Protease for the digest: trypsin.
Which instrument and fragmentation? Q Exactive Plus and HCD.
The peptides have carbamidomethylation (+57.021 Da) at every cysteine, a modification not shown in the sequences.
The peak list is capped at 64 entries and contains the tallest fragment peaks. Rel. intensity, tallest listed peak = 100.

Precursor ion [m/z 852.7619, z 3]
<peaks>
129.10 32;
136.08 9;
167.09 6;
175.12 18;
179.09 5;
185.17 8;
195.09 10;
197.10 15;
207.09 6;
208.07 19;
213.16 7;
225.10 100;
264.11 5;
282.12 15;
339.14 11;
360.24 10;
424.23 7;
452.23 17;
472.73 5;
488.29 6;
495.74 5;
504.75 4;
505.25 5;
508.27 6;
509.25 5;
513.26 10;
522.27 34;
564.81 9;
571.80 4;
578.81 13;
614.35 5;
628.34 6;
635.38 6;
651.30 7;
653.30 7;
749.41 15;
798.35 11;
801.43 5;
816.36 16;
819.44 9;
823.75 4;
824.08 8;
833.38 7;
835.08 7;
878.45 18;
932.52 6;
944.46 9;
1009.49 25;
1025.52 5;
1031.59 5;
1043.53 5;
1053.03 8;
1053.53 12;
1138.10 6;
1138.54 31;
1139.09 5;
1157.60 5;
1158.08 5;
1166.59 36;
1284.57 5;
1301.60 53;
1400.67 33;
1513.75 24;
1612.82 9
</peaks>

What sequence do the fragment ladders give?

Since the precursor at m/z 852.7619 has charge 3+, its neutral mass is 2555.264 Da.

y ladder from the C-terminus, baseline water + proton = 19.018:
y1 175.12: +156.10 = R
y3 360.24: +185.12 = perhaps G + K (order unknown)
y4 488.29: +128.05 = Q
y6 749.41: +261.12 = perhaps F + N (order unknown)
y7 878.45: +129.04 = E
y8 1009.49: +131.04 = M
y9 1138.54: +129.05 = E
y10 1301.60: +163.06 = Y
y11 1400.67: +99.07 = V
y12 1513.75: +113.08 = L/I
y13 1612.82: +99.07 = V
What is left from the last y ion to MH+: 943.45 = an unread stretch

b ladder from the N-terminus, baseline proton = 1.007:
b2 225.10: +224.09 = perhaps H + S (order unknown)
b3 282.12: +57.02 = G
b4 339.14: +57.02 = G
b5 452.23: +113.09 = L/I
b6 509.25: +57.02 = G
b8 653.30: +144.05 = perhaps G + S (order unknown)
b9 816.36: +163.06 = Y
b10 944.46: +128.10 = K
b11 1043.53: +99.07 = V

Partial sequence: (224.09 Da)GGLG(144.05 Da)YKVLVYEME(261.12 Da)Q(185.12 Da)R. Mass does not tell L from I, so L stands for either.

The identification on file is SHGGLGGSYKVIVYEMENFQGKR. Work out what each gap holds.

SH accounts for the 224.09 gap (calc. 224.091).
GS accounts for the 144.05 gap (calc. 144.053).
NF accounts for the 261.12 gap (calc. 261.111).
GK accounts for the 185.12 gap (calc. 185.116).
Its calculated mass is 2555.259 Da, and the precursor gives 2555.264.

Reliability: 99%
Fragment matches: Imm-Y at 136.08; int. HG-CO at 167.09; y1 at 175.12; int. VI-CO at 185.17; int. HG at 195.09; a2 at 197.10; b2-H2O at 207.09; int. VI at 213.16; b2 at 225.10; b3-H2O at 264.11; b3 at 282.12; b4 at 339.14; y3 at 360.24; a5 at 424.23; b5 at 452.23; b10++ at 472.73; y4 at 488.29; y8++ at 505.25; b6 at 509.25; b11-H2O++ at 513.26; b11++ at 522.27; b12++ at 578.81; b13++ at 628.34; y10++ at 651.30; b8 at 653.30; y6 at 749.41; b9-H2O at 798.35; b9 at 816.36; y22+++ at 823.75; y22+++ isotope at 824.08; y7 at 878.45; b10 at 944.46; y8 at 1009.49; b11-H2O at 1025.52; b11 at 1043.53; y18++ at 1053.03; y18++ isotope at 1053.53; y9 at 1138.54; y21-NH3++ at 1158.08; y21++ at 1166.59; y10-NH3 at 1284.57; y10 at 1301.60; y11 at 1400.67; y12 at 1513.75; y13 at 1612.82